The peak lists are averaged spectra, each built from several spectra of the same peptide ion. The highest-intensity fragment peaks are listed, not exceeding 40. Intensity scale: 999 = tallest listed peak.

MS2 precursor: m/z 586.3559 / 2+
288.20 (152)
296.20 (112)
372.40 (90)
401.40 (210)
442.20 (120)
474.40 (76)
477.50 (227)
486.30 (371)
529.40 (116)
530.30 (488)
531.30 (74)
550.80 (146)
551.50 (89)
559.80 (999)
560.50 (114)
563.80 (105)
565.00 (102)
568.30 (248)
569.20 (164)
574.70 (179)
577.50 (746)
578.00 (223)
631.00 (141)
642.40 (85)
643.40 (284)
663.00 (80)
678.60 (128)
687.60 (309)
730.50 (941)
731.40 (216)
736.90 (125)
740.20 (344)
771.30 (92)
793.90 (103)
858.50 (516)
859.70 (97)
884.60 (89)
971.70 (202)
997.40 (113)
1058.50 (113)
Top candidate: ISLQSLEIIR, 99%
PTMs: none | Chemical formula: C52H94N14O16 | Monoisotopic mass: 1170.6972 Da | Explained intensity: 55% | Bonds covered: 9 of 9 | From protein: ADP-ribosylation factor guanine nucleotide-exchange factor sec72 (sec72, Q9P7V5) | Position in protein: 1365-1374
Peak assignments: y6 at 730.50, parent-H2O++ at 577.50, y7 at 858.50, y4 at 530.30, y8++ at 486.30, y5 at 643.40, y6 isotope at 731.40, y3 at 401.40, y8 at 971.70, y2 at 288.20, b4 at 442.20, b5 at 529.40, b9 at 997.40, y9 at 1058.50, b3-H2O at 296.20, b7 at 771.30, b8 at 884.60, b6 at 642.40, y4 isotope at 531.30

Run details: Biological source: Schizosaccharomyces pombe. Fragmentation mode: CID. Fragment tolerance: 0.5 m/z.